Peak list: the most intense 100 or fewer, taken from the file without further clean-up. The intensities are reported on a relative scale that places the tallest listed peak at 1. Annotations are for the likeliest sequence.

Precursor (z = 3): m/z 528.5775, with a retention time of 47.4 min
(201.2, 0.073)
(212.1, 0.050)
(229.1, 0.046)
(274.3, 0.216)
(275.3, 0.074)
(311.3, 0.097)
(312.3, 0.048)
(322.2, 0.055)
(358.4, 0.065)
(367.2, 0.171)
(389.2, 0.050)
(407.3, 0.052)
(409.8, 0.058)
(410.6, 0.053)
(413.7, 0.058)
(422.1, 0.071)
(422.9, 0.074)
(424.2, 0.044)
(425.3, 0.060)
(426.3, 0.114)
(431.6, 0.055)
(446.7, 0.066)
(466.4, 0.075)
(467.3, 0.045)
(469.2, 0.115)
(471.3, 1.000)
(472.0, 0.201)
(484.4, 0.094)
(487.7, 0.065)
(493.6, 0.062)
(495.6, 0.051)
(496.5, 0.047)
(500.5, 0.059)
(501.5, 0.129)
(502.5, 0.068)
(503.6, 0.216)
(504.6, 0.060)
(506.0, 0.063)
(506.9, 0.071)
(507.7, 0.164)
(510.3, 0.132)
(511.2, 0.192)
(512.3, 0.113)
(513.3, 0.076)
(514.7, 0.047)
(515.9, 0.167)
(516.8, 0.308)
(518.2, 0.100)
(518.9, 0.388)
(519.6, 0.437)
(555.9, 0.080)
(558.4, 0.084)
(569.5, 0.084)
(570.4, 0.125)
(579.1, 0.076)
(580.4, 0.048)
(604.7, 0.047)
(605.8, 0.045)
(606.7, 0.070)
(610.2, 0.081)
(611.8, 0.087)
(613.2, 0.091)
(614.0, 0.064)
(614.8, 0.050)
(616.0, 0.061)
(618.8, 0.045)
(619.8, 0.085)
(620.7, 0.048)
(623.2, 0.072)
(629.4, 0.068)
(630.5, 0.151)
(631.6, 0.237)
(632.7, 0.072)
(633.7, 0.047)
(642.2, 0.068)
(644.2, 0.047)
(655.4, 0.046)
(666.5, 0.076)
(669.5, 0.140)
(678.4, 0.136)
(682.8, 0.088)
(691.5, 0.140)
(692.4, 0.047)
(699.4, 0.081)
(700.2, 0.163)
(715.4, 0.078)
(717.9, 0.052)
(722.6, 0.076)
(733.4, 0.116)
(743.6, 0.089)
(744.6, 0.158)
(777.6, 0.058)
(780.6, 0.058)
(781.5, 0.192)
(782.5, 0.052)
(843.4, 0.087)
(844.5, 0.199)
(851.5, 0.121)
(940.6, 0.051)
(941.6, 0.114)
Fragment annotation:
322.2  y2 +M[Oxidation]R
469.2  y3 +M[Oxidation]
570.4  y4 +T
733.4  y5 +Y
367.2  y5^2+
516.8  y8^2+ +GLE
678.4  y11^2+ +VHS
229.1  b2 +DI
722.6  b7
851.5  b8 +E
426.3  b8^2+
558.4  b10^2+ +YT
201.2  a2
507.7  b9^2+ or y8-H2O^2+
Best hit: DIVHSGLEYTM[Oxidation]M[Oxidation]R (confidence 0.99)
Modified residues: oxidation on M11 and oxidation on M12
Molecular formula: C66H106N18O23S2
Error: -0.8 ppm
Explained intensity: 16%
Bond coverage: 7 of 12
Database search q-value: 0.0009
Measured neutral mass: 1582.711 Da
Order taken from the database: D1-I2, V3-S5, G6-L7, M12-R13

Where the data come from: The sample was sourced from Magallana gigas. Conditions of this sample: material: gill mitochondria. Cleavage enzyme: trypsin. The method of fragmentation was CID. Fragments were measured at unit resolution, so match them within 0.5 m/z.